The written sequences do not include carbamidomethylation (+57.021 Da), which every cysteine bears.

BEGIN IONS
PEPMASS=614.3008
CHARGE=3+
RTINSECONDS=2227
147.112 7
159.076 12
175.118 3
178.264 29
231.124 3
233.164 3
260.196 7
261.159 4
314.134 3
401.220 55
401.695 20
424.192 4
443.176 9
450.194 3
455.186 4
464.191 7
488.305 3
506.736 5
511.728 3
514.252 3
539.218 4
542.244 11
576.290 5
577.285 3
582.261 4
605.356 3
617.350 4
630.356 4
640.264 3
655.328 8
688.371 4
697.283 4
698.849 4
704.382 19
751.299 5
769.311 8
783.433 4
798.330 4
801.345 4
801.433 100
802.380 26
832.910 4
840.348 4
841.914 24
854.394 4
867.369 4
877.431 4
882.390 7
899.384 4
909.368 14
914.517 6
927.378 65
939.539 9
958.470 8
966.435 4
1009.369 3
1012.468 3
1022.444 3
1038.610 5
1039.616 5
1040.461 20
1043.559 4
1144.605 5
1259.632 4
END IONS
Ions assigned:
147.11 y1
260.20 y2
488.31 y4
617.35 y5
704.38 y6
801.43 y7
401.22 y7^2
914.52 y8
1043.56 y9
1144.61 y10
1259.63 y11
698.85 y12^2
841.91 y15^2
877.43 y16^2
159.08 b2
582.26 b6
697.28 b7
798.33 b8
927.38 b9
464.19 b9^2
1040.46 b10
832.91 y15-H2O^2
909.37 b9-H2O
455.19 b9-H2O^2
1022.44 b10-H2O
511.73 b10-H2O^2
899.38 a9
1012.47 a10
314.13 int. PSE
424.19 int. SAQH
443.18 int. PSEE
542.24 int. PSEEV
655.33 int. PSEEVL
Peptide matches: {"SASAQHDTELPSEEVLK": "firm, 99%"}
Modifications: none | Elemental formula: C77H125N21O31 | Calculated mass: 1839.8850 Da | Explained intensity: 68% | Backbone bonds with an ion: 13 of 16 | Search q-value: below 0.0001
Probably co-isolated: KHVLFGTVGVPEHTYR, charge 3, m/z 614.00; its peaks: y1 175.12, y4 576.29, y6 802.38, b9 939.54, y8 958.47, b10 1038.61

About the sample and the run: The sample: organism: Papio (baboon). Digestion enzyme: trypsin. Mass spectrometer Orbitrap Fusion Lumos, fragmentation HCD.